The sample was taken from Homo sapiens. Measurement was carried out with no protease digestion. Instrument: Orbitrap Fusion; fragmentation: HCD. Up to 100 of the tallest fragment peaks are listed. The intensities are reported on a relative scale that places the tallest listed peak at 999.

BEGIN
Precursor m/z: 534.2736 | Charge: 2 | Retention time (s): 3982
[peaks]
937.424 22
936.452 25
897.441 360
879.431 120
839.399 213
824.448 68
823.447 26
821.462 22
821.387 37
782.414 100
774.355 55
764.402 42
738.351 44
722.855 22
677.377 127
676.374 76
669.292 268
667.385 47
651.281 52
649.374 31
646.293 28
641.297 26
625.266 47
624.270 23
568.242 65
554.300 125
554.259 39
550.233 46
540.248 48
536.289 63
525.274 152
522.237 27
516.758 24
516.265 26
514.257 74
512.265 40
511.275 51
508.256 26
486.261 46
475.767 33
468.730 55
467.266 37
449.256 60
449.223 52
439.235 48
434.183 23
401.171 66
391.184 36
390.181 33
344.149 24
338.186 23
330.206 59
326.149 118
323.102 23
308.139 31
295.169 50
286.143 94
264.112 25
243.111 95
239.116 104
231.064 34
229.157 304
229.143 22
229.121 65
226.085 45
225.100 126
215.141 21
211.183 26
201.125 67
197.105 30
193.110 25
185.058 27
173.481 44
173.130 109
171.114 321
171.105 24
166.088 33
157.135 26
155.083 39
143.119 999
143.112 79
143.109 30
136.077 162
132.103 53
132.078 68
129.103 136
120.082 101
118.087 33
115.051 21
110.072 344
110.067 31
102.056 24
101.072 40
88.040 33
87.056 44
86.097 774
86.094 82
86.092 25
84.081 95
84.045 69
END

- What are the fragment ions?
  86.097	Imm-L/I
88.040	Imm-D
110.072	Imm-H
132.103	y1
143.119	a2
171.114	b2
173.130	int. LS-CO
197.105	int. SH-CO
201.125	int. LS
225.100	int. SH
229.121	int. LD
229.157	y2
231.064	int. DD
239.116	int. HT
286.143	b3
308.139	int. SHT-H2O
326.149	int. SHT
330.206	y3
338.186	int. LSH
344.149	int. LDD
401.171	b4
439.235	int. LSHT
449.223	y8²⁺
449.256	y4-H2O
467.266	y4
468.730	b9²⁺
486.261	a5
514.257	b5
525.274	parent-H2O²⁺
536.289	y5-H2O
554.300	y5
649.374	y6-H2O
667.385	y6
738.351	b7
764.402	y7-H2O
782.414	y7
821.387	b8-H2O
839.399	b8
879.431	y8-H2O
897.441	y8
936.452	b9

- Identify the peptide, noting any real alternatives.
  GLDDLSHTPL (99%)

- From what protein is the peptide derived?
  Growth/differentiation factor 6 (GDF6, Q6KF10), residues 134 to 143.